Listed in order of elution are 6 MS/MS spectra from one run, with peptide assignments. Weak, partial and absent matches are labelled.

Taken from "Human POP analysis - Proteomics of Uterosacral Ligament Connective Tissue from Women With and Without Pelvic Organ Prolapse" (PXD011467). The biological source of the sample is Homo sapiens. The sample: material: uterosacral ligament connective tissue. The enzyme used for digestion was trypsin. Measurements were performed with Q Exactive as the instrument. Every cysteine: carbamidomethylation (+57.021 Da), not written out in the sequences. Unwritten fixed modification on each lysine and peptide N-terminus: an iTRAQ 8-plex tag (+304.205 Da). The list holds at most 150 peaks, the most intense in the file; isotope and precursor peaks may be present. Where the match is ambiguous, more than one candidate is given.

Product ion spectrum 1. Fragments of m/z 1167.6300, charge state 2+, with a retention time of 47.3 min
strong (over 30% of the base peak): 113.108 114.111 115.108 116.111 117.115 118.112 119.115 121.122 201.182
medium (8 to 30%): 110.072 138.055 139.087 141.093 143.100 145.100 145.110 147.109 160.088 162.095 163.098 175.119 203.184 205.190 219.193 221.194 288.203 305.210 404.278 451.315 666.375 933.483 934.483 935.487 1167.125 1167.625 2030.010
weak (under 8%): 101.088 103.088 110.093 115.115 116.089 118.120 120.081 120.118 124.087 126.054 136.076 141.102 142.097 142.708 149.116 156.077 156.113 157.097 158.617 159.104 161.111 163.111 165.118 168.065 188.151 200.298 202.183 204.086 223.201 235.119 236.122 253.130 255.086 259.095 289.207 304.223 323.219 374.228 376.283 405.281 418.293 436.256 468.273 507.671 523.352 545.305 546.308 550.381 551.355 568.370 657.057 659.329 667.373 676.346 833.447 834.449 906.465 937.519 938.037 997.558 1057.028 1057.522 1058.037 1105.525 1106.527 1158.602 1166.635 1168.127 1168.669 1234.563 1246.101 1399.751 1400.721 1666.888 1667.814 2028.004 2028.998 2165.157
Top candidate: no peptide assigned

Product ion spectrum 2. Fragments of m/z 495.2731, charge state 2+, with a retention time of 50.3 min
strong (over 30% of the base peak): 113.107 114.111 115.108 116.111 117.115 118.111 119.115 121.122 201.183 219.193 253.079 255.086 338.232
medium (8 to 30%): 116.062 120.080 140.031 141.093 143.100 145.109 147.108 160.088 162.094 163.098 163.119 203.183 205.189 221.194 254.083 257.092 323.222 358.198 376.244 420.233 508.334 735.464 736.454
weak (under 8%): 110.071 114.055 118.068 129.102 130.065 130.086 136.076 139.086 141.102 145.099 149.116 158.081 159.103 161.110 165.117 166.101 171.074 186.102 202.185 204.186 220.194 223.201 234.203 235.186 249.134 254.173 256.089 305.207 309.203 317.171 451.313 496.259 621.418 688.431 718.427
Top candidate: not identified

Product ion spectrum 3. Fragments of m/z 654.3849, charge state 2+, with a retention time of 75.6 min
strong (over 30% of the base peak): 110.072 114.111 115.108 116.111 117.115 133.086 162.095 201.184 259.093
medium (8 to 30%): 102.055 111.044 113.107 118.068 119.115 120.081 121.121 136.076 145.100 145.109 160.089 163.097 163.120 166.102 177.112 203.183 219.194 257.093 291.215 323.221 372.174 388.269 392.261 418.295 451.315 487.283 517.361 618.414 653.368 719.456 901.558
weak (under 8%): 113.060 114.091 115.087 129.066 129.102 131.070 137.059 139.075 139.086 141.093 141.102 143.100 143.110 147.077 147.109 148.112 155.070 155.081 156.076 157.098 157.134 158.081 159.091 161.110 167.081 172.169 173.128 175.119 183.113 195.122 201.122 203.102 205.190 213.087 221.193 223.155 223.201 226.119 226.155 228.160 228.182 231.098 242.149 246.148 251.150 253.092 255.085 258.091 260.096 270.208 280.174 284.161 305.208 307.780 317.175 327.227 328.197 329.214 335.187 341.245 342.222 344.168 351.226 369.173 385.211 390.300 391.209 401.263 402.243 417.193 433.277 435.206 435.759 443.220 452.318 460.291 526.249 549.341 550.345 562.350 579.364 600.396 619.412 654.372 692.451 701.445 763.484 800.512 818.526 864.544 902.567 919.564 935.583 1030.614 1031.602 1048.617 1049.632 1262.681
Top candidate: LVTTVTEIAG
Confidence: 0.90
Other contenders: none found
Interpreted peaks: 102.055 [immonium E] | 113.107 [tag reporter] | 114.111 [tag reporter] | 115.108 [tag reporter] | 116.111 [tag reporter] | 117.115 [tag reporter] | 119.115 [tag reporter] | 121.121 [tag reporter] | 129.066 [y2-H2O] | 147.077 [y2] | 242.149 [y3-H2O] | 390.300 [a1] | 418.295 [b1] | 517.361 [b2] | 600.396 [b3-H2O] | 618.414 [b3] | 619.412 [b3 13C] | 701.445 [b4-H2O] | 719.456 [b4] | 800.512 [b5-H2O] | 818.526 [b5] | 901.558 [b6-H2O] | 902.567 [b6-H2O 13C] | 919.564 [b6] | 1030.614 [b7-H2O] | 1048.617 [b7]

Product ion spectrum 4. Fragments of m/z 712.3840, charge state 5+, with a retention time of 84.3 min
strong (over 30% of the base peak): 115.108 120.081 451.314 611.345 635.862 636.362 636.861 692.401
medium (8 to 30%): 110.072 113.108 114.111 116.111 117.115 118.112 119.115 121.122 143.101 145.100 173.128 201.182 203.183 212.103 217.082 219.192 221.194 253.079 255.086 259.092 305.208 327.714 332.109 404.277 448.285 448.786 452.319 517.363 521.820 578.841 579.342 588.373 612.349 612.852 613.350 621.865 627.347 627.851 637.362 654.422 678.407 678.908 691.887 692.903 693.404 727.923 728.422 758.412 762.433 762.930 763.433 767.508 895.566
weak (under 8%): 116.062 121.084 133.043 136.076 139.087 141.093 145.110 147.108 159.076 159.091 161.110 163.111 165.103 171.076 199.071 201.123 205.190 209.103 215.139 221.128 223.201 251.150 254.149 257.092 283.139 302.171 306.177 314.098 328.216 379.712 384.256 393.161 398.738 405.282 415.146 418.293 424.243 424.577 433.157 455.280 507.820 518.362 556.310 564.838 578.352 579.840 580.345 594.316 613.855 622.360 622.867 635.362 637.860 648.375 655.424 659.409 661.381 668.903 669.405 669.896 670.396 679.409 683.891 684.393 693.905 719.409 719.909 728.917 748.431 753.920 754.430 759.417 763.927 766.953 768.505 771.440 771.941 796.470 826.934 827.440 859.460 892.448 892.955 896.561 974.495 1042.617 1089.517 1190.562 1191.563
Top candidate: unidentified

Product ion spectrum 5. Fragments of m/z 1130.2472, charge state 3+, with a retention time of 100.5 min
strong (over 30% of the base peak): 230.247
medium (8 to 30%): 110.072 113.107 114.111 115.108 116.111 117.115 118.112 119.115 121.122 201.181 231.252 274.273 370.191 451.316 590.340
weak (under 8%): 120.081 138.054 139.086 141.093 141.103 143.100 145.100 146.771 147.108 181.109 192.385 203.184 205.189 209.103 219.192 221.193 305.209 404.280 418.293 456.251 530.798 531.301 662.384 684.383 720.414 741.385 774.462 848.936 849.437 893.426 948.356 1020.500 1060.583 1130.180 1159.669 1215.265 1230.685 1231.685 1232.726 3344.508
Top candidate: none found

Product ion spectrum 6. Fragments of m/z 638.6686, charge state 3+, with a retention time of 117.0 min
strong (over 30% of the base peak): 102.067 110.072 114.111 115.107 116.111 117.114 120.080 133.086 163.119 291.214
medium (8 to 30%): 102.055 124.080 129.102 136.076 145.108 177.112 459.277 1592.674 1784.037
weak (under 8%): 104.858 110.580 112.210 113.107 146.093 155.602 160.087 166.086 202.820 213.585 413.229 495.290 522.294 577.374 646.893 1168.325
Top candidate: no peptide assigned